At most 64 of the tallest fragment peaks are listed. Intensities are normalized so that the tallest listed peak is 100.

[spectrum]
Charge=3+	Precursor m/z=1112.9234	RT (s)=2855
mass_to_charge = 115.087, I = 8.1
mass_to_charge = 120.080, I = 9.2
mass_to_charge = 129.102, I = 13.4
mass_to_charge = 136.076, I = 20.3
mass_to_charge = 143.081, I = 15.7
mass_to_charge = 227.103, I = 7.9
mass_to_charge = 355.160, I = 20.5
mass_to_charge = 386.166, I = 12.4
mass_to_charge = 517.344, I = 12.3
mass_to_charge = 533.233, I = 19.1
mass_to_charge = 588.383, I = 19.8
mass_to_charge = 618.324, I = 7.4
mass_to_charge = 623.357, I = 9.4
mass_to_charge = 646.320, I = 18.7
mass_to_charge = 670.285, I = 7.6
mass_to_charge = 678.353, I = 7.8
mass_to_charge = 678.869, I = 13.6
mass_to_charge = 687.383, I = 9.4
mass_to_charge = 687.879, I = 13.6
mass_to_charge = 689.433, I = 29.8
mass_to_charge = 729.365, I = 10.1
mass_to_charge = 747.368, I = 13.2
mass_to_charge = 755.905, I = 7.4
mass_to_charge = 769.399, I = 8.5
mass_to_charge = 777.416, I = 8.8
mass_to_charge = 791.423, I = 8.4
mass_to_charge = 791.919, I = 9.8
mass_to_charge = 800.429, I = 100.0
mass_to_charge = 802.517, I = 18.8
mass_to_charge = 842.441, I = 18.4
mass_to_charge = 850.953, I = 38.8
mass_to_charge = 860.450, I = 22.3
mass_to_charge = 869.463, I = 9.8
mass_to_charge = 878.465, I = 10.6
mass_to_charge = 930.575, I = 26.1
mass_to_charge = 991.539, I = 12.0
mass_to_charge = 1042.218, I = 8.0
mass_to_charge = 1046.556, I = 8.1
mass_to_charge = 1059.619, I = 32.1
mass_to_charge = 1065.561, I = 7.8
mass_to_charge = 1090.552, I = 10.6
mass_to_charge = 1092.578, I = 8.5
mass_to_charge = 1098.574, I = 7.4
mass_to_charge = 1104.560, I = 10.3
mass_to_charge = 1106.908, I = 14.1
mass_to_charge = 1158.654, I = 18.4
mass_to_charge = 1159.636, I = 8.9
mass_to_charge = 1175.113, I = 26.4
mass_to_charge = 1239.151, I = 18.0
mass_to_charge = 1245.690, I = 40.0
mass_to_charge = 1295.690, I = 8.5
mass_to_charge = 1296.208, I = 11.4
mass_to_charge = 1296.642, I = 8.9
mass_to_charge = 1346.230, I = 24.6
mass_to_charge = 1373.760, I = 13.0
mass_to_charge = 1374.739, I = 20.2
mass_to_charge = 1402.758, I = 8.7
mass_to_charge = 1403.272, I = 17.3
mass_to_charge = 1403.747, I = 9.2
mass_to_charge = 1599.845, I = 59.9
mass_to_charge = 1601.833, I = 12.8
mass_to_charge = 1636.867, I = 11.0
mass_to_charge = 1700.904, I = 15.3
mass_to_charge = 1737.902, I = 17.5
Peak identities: y_13++ = 800.429; y_13 = 1599.845; b_13 = 1245.690; y_14++ = 850.953; y_9 = 1059.619; y_6 = 689.433; y_20++ = 1175.113; y_8 = 930.575; y_23++ = 1346.230; b_9 = 860.450; int(PEQ) = 355.160; imm. Y = 136.076; b_14 = 1374.739; y_5 = 588.383; b_6 = 533.233; y_7 = 802.517; b_7 = 646.320; b_12 = 1158.654; b_9-H2O = 842.441; y_21++ = 1239.151; b_17 = 1737.902; b_2 = 143.081; y_14 = 1700.904; precursor-H2O+++ = 1106.908; b_14-H2O++ = 678.869; b_14++ = 687.879; y_1-H2O = 129.102; b_8 = 747.368; y_11 = 1373.760; b_5 = 386.166; y_4 = 517.344; b_16 = 1636.867; b_8-H2O = 729.365; b_17++ = 869.463; y_13-NH3++ = 791.919; y_11++ = 687.383; b_13++ = 623.357; imm. F = 120.080; y_24++ = 1402.758; b_15++ = 769.399; y_22++ = 1295.690; y_13-H2O++ = 791.423; y_17++ = 1046.556; a_2 = 115.087; int(PE) = 227.103; y_28+++ = 1065.561; int(PEQWE) = 670.285; a_7 = 618.324
Best candidate: AAAGDFITLKGISEYVTPEQWEQLTATLRK
Chance of being right: 99%
Mods: none; Theoretical neutral mass: 3335.7402 Da; Share of listed intensity explained: 85%; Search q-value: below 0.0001; From protein: Sel1 domain protein repeat-containing protein (Amuc_2163, B2UPU2); Residues: 471-500; Organism: Akkermansia muciniphila; Precursor neutral mass: 3335.748 Da; Order not shown by the fragments: A3-D5, G11-I12, P18-E19, Q20-W21, T27-K30

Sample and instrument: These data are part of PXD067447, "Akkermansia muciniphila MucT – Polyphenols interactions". The sample comes from Akkermansia muciniphila ATCC BAA-835. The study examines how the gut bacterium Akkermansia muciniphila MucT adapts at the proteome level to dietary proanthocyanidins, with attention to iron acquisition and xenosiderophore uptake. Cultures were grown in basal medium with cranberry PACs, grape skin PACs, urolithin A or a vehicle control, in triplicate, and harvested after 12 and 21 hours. Sample details: strain: MucT (ATCC BAA-835); material: cells; medium: basal medium; treatment: vehicle control; time: 21 h. Peptides were produced with trypsin as the protease. Which instrument and fragmentation? Orbitrap Exploris 480 and HCD.